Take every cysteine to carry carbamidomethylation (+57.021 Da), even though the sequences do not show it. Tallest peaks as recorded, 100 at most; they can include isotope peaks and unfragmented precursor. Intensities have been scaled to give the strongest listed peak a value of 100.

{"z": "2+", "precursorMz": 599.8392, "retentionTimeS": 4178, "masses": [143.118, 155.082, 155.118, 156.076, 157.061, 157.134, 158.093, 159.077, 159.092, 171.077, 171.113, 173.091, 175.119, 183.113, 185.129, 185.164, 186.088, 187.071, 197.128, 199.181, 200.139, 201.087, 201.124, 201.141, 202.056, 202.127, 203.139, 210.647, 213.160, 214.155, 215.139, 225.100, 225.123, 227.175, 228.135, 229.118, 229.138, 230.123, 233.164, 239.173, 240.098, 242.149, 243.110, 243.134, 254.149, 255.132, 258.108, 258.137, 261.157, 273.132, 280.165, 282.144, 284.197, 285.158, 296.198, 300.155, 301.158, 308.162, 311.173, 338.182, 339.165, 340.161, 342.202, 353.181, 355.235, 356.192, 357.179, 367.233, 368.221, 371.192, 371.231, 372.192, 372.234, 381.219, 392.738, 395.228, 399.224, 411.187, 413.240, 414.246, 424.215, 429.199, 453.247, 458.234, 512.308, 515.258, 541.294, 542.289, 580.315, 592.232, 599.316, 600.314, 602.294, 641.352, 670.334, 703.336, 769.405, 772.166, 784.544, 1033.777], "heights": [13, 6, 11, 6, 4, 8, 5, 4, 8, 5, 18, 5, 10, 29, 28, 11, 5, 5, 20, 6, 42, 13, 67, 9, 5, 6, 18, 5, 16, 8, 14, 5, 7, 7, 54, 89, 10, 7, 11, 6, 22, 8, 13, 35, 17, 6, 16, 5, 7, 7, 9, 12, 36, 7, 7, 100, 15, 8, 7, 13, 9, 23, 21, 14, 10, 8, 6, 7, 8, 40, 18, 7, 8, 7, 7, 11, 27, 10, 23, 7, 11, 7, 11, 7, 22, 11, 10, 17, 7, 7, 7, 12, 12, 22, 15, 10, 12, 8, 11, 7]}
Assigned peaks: 203.139 y2 +IA; 229.118 b2 +VE; 300.155 b3 +A; 399.224 b4 +V; 512.308 b5 +L; 641.352 b6 +E; 769.405 b7 +Q; 185.129 y2-18; 413.240 y4-17; 541.294 y5-17; 670.334 y6-17; 282.144 b3-18; 201.124 a2; 371.231 a4; 284.197 int(AVL); 342.202 int(VLE); 353.181 int(LEQ-18); 356.192 int(QIN); 371.192 int(LEQ); 202.127 a2 isotope; 230.123 b2 isotope; 301.158 b3 isotope; 372.192 int(LEQ) isotope; 372.234 a4 isotope; 414.246 y4-17 isotope
ID: VEAVLEQINIA [99%]
Formula: C53H91N13O18
Monoisotopic mass: 1197.6605 Da
Bonds covered: 7 of 10
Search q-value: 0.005
Species: Madurella mycetomatis
Observed mass: 1197.664 Da
Stretches of unproven order: V1-E2, I8-N9, I10-A11

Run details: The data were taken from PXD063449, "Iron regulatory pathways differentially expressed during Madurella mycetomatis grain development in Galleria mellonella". Species sampled: Madurella mycetomatis. Mycelia grown 7 days in iron-deplete medium, ground in liquid nitrogen, SDS lysis, FASP tryptic digest; 250 ng peptides on Dionex RSLCnano with Q Exactive, 2 h 13 min gradient, Top15 DDA; Proteome Discoverer search. Sample conditions: strain: MM55; material: mycelia; treatment: iron limitation; time: 7 days; medium: iron-deplete yeast nitrogen base with glucose and glutamine, pH 6.5; extract: SDS lysate, FASP tryptic digest. The enzyme used for digestion was trypsin. Fragmentation by HCD; spectra measured on Q Exactive.